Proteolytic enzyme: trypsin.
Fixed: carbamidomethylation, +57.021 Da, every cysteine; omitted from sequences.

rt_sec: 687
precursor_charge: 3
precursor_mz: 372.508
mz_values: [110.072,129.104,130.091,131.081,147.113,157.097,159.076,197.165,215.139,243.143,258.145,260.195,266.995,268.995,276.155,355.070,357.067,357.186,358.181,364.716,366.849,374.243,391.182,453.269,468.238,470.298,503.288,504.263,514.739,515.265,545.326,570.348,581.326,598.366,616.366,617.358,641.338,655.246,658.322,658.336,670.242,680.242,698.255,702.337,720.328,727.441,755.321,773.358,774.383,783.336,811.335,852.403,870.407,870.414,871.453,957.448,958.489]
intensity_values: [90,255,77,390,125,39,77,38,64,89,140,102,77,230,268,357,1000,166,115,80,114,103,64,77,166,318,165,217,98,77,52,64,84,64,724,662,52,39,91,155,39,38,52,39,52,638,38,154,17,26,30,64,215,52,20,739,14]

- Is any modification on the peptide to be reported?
  Nope.

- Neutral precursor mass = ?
  It is 1114.502 Da, since (m/z − 1.00728) × 3 gives that value.

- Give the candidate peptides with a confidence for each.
  SASPDHTCIK [99%]

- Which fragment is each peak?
  147.11 (y1) | 260.20 (y2) | 658.34 (y5) | 773.36 (y6) | 870.41 (y7) | 957.45 (y8) | 514.74 (y9^2+) | 159.08 (b2) | 852.40 (y7-H2O) | 131.08 (a2) | 110.07 (Imm-H)